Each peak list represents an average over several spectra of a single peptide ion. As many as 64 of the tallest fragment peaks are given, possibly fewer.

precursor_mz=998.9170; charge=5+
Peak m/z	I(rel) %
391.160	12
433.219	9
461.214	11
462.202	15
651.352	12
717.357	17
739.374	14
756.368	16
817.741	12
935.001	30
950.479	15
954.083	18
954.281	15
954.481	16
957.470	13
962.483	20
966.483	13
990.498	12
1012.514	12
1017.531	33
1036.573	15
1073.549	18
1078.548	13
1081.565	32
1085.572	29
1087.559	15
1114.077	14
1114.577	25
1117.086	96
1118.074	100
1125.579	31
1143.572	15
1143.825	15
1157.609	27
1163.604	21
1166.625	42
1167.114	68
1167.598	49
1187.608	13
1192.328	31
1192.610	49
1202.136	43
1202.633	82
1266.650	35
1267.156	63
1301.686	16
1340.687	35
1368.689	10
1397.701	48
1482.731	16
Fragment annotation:
739.374  y7
1036.573  y10 +ALL
1301.686  y12 +HQ
651.352  y12^2+
935.001  y17^2+
1085.572  y20^2+ +PGF
1114.077  y21^2+ +G
1157.609  y22^2+ +S
1368.689  y26^2+
950.479  y27^3+ +I
1187.608  b11
1266.650  b12-H2O
1012.514  b19-NH3^2+
1114.577  y21^2+ isotope
Rank 1: ILPPPPDVNIMPFEQASGHTIHTIASGPGFPEDLIHQALLTAAYSAR
Estimated probability: 60%
Next best: anything else, probability 40%

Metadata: The analysed material came from Escherichia coli. Spectra were acquired by HCD fragmentation.